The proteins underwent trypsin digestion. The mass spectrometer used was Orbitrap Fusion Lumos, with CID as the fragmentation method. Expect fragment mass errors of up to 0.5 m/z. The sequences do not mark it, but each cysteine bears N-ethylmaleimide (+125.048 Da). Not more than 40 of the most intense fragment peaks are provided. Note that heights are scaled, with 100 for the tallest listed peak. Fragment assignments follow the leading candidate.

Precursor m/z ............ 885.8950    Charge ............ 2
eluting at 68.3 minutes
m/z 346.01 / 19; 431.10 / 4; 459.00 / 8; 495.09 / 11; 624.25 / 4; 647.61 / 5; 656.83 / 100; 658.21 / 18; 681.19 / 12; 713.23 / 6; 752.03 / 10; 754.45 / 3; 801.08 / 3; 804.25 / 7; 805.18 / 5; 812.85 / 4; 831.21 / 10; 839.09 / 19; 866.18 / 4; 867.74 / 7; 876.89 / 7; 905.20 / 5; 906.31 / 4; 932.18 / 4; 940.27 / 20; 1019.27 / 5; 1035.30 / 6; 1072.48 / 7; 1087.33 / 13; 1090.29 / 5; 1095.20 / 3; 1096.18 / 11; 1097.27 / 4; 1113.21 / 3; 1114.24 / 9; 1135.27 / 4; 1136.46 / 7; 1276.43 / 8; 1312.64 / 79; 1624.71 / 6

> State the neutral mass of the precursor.
1769.775 Da; that is (m/z − 1.00728) times 2.

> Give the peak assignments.
656.83 [y12++], 1312.64 [y12+], 940.27 [y9+], 346.01 [b3+], 839.09 [y8+], 1087.33 [y10+], 681.19 [y6+], 495.09 [y4+], 752.03 [y7+], 831.21 [b7+], 459.00 [b4+], 1276.43 [b12+], 876.89 [p-H2O++], 713.23 [y13++], 1624.71 [b15+], 1090.29 [b10+], 647.61 [y12-H2O++], 1019.27 [b9+], 932.18 [b8+], 624.25 [y5+], 431.10 [a4+]

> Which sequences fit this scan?
DDDLPQFTSAGESFNK (firm, 99%)